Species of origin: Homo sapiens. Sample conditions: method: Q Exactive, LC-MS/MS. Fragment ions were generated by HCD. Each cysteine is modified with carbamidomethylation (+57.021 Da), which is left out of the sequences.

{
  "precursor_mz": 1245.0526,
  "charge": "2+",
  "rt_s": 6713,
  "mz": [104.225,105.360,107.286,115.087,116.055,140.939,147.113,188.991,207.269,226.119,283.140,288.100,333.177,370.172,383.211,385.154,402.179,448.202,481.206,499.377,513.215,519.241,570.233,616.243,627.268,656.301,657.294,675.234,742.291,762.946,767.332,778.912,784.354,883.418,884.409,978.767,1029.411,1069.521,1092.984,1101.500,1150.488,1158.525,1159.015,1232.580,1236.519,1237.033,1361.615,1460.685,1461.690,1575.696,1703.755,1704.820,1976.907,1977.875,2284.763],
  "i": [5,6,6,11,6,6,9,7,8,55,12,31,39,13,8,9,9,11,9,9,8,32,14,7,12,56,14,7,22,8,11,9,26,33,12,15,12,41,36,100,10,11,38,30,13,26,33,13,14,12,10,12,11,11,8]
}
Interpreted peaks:
y1: 147.113
y3: 333.177
y4: 448.202
y5: 519.241
y6: 656.301
y7: 784.354
y8: 883.418
y10: 1069.521
y11: 1232.580
y12: 1361.615
y13: 1460.685
y15: 1703.755
y18: 1976.907
y20(2+): 1101.500
y21(2+): 1158.525
b2: 288.100
b3: 385.154
b4: 513.215
b5: 570.233
b9: 1029.411
y7-NH3: 767.332
y20-NH3(2+): 1092.984
precursor-NH3(2+): 1236.519
internal-PQ: 226.119
internal-PQG: 283.140
internal-PQGS: 370.172
internal-PQGSEQ: 627.268
y13 iso1: 1461.690
Likeliest peptide: [+42.0106]-MNPQGSEQDVEYSVVQHADGEK
Assignment confidence: 99%
Monoisotopic mass: 2488.0812 Da | Matched intensity: 70% | From protein: Prospero homeobox protein 1 (PROX1, Q92786) | Organism: Homo sapiens